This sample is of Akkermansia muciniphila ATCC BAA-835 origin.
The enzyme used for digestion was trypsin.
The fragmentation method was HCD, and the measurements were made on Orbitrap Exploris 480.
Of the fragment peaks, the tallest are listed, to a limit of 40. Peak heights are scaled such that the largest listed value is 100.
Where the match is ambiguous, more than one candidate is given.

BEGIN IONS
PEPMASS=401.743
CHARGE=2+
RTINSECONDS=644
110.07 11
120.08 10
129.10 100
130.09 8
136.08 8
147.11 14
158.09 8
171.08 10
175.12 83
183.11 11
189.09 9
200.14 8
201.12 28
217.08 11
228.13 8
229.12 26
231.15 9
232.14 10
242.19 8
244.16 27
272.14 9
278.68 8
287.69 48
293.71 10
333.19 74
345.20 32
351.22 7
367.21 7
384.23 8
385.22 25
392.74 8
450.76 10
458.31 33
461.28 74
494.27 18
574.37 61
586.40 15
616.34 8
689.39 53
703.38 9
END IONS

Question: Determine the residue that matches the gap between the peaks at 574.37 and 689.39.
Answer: Gap 115.02: aspartate (D), residue mass 115.03.

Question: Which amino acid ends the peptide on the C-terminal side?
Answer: R (arginine).

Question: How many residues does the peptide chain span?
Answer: The peptide is 7 residues long.

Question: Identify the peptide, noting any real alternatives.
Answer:
  LDLKTGR 0.99

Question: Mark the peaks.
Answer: 158.09 = y1-NH3, 175.12 = y1, 201.12 = a2, 229.12 = b2, 231.15 = y4²⁺, 232.14 = y2, 242.19 = int LK, 278.68 = y5-H2O²⁺, 287.69 = y5²⁺, 333.19 = y3, 345.20 = y6²⁺, 392.74 = precursor-H2O²⁺, 461.28 = y4, 574.37 = y5, 689.39 = y6